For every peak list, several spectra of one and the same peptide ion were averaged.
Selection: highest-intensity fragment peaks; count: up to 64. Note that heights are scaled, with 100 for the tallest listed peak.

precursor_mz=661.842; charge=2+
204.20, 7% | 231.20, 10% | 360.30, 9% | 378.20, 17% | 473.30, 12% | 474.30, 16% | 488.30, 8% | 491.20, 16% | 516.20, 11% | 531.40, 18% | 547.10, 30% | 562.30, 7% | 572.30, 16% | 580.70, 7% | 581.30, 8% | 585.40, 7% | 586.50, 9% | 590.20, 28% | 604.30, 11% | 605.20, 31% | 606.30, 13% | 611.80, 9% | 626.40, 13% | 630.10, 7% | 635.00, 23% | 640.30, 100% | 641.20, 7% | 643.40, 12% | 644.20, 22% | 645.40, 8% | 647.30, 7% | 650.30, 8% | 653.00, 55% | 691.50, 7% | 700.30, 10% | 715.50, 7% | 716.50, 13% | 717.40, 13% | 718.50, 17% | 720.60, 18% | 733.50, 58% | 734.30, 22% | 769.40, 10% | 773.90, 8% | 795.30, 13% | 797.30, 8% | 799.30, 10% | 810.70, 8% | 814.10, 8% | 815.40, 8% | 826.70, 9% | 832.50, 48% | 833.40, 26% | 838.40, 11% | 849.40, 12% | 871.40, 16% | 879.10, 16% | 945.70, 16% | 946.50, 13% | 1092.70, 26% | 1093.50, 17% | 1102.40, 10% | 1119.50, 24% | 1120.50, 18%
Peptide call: TEFLVQMNGVGK
Confidence: 0.99
PTMs: none
Formula: C58H95N15O18S
Calculated monoisotopic mass: 1321.6700 Da
Intensity explained: 52%
Cleavages seen: 8 of 11
Protein: Suppressor protein of bem1/bed5 double mutants (vps4, Q09803)
Organism: Schizosaccharomyces pombe
Peak identities:
- y2, 204.20
- b2, 231.20
- y4, 360.30
- b3, 378.20
- b4-H2O or y9^2, 473.30
- y5, 474.30
- b4, 491.20
- y10^2, 547.10
- a5, 562.30
- b5-H2O, 572.30
- b5, 590.20
- y6, 605.20
- y6 iso1, 606.30
- precursor-H2O^2, 653.00
- b6-H2O, 700.30
- y7-H2O, 715.50
- b6, 718.50
- y7, 733.50
- y8-NH3, 815.40
- y8, 832.50
- y8 iso1, 833.40
- b7, 849.40
- y9, 945.70
- y10, 1092.70
- y10 iso1, 1093.50
- b10, 1119.50
- b10 iso1, 1120.50

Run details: Source species: Schizosaccharomyces pombe. Precursors were fragmented using CID. Fragment m/z values are accurate only to about 0.5.